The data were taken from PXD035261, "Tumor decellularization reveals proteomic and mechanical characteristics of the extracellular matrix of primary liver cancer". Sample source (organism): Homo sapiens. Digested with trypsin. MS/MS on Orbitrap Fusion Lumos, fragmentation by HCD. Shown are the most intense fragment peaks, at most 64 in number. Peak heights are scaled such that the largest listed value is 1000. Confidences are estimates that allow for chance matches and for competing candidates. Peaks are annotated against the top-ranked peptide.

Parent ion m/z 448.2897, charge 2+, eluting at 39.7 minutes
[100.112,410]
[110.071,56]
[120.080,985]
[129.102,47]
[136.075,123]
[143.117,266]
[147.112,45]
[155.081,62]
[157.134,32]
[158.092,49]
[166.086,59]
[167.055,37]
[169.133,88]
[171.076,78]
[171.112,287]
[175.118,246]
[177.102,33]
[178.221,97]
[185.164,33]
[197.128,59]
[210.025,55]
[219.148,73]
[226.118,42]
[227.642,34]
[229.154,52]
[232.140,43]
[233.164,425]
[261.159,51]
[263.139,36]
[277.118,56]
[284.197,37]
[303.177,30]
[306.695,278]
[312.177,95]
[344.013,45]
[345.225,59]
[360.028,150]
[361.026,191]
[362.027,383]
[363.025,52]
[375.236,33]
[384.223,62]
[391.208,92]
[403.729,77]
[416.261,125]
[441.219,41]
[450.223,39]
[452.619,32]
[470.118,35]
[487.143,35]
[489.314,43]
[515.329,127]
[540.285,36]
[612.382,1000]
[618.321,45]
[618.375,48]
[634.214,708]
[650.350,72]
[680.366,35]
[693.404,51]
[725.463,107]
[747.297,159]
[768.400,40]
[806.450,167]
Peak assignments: 612.382 -> y5 | 171.112 -> b2 | 306.695 -> y5++ | 143.117 -> a2 | 175.118 -> y1 | 515.329 -> y4 | 416.261 -> y3 | 725.463 -> y6 | 158.092 -> y1-NH3 | 284.197 -> b3 | 303.177 -> y2
Sequence: AVIPVLQR, probability 99%
Mods: none
Theoretical neutral mass: 894.5651 Da
Mass error: -0.3 ppm
Share of listed intensity explained: 30%
Bond coverage: 6 of 7
Protein: ADP-sugar pyrophosphatase (NUDT5, Q9UKK9)
Organism: Homo sapiens
Observed mass: 894.565 Da
Cleavage: one end was not made by the enzyme